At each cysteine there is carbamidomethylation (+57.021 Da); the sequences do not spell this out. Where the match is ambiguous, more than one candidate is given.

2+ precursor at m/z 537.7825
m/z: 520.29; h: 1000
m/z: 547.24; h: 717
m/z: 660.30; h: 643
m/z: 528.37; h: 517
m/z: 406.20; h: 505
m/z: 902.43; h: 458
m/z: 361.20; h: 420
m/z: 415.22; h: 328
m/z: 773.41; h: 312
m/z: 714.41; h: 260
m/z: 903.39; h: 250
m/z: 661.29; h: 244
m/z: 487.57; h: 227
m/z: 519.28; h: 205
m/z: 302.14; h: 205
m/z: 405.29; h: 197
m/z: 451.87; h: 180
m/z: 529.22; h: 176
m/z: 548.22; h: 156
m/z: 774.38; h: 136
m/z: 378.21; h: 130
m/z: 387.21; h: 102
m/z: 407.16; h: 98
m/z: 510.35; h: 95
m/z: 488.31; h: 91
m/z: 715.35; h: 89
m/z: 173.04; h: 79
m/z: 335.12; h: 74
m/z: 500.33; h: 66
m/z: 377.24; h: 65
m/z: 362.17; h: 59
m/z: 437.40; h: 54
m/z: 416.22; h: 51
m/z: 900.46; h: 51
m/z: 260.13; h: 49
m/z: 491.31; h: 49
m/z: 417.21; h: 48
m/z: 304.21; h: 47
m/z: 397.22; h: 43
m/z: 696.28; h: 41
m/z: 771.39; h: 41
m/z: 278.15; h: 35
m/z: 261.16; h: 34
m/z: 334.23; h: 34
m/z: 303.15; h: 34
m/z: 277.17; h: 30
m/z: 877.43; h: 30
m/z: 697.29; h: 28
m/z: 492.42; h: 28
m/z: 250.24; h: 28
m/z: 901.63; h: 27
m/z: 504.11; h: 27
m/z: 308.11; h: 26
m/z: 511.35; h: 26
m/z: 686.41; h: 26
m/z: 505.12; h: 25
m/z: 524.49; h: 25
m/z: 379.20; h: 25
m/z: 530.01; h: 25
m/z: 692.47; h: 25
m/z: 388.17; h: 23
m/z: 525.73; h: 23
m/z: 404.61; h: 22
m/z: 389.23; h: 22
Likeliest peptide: TAEIIWGER, probability 99%
Chemical formula: C48H75N13O15; Calculated mass: 1073.5506 Da; Intensity explained: 68%; Bonds covered: 8 of 8; Protein match: 2-carboxy-D-arabinitol-1-phosphatase (KP509_26G038700, A0A8T2RLU1); Protein positions: 219-227; Order not fixed by the main ion series: none
Annotated peaks: y2 at 304.21 | y3 at 361.20 | y4 at 547.24 | y5 at 660.30 | y6 at 773.41 | y7 at 902.43 | y7 2+ at 451.87 | y8 2+ at 487.57 | b2 at 173.04 | b3 at 302.14 | b4 at 415.22 | b5 at 528.37 | b6 at 714.41 | b7 at 771.39 | b8 at 900.46 | y6-H2O 2+ at 378.21 | b4-H2O at 397.22 | b5-H2O at 510.35 | b6-H2O at 696.28 | a5 at 500.33 | a6 at 686.41 | y6 2+ or a4 at 387.21 | y3 isotope at 362.17 | b4 isotope at 416.22 | b5-H2O isotope at 511.35 | b5 isotope at 529.22 | y4 isotope at 548.22 | y5 isotope at 661.29 | b6 isotope at 715.35 | y6 isotope at 774.38 | b8 isotope at 901.63 | y7 isotope at 903.39

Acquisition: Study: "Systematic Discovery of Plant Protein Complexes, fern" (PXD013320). In terms of species, the sample is from Ceratopteris richardii. Recorded for this sample: run type: fraction series; material: frond extract; extract: native extract, size exclusion chromatography. Peptides were generated by digestion with trypsin. Data acquired on Orbitrap Fusion. The fragment scans are low resolution (about ±0.5 m/z).